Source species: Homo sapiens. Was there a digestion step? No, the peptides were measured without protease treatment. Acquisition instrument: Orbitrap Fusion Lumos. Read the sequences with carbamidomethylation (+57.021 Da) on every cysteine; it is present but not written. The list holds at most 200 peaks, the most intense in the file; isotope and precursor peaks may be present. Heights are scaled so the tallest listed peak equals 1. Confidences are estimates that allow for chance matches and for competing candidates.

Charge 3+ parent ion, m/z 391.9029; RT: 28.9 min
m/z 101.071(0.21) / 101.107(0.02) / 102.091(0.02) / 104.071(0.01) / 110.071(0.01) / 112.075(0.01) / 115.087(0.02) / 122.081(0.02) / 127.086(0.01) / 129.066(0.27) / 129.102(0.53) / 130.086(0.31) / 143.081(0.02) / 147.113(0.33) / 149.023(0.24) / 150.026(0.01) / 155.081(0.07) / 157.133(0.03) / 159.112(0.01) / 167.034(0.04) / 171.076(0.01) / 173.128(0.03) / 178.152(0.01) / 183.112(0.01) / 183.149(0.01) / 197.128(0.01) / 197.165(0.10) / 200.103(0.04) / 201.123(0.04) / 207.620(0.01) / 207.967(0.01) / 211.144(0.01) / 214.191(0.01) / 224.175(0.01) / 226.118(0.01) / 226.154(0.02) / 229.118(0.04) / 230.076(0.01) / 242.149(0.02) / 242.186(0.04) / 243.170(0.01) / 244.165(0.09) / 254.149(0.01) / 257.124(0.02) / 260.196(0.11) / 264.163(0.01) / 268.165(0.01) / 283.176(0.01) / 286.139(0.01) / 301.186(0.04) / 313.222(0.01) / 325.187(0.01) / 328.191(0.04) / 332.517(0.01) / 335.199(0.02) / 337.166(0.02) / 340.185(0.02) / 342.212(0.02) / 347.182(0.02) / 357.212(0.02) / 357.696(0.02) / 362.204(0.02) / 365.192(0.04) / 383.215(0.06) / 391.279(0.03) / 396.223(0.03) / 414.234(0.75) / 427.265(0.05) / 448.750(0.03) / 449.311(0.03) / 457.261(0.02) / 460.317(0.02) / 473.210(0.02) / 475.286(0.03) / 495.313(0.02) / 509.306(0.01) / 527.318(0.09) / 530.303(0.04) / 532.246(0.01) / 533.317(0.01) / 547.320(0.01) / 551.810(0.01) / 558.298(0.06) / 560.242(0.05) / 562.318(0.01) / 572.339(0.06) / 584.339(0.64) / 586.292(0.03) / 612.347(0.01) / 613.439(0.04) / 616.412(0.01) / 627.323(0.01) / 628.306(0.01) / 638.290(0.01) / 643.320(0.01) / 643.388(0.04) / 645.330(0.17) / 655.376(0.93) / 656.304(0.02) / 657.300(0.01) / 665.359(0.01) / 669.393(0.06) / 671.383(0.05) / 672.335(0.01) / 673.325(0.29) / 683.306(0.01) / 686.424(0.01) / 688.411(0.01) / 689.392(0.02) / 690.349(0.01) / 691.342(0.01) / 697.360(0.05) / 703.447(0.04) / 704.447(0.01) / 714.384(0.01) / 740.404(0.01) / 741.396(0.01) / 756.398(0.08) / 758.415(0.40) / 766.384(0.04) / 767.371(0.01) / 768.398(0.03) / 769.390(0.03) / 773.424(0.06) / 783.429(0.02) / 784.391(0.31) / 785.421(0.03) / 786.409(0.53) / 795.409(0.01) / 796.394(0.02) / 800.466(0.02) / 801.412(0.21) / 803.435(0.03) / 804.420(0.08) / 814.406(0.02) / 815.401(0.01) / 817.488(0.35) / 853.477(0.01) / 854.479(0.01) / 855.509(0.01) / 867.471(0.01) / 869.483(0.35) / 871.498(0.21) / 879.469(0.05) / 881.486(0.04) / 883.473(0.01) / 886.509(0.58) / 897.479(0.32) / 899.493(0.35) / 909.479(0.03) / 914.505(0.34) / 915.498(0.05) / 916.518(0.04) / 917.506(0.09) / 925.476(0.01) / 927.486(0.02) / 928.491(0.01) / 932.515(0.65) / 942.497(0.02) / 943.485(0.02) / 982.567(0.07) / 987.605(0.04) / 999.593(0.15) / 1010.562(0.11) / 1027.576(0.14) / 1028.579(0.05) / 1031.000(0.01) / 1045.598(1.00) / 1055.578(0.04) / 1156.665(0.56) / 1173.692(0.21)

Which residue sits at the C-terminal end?
K (lysine).

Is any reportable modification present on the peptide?
No, nothing to report.

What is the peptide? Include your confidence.
KLDNSRSILK
Chance of being right: 99%
Next best: -

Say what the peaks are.
101.107 a(1), 129.102 y(1)-18, 130.086 y(1)-17, 147.113 y(1), 214.191 a(2), 224.175 b(2)-18, 242.186 b(2), 243.170 y(2)-17, 260.196 y(2), 340.185 b(3)-17, 357.212 b(3), 357.696 b(6)^2+, 448.750 b(8)-18^2+, 460.317 y(4), 473.210 int. DNSR, 616.412 y(5), 686.424 y(6)-17, 697.360 b(6)-17, 703.447 y(6), 704.447 y(6) isotope, 714.384 b(6), 784.391 b(7)-17, 800.466 y(7)-17, 817.488 y(7), 886.509 a(8), 897.479 b(8)-17, 914.505 b(8), 932.515 y(8), 1010.562 b(9)-17, 1045.598 y(9), 1173.692 precursor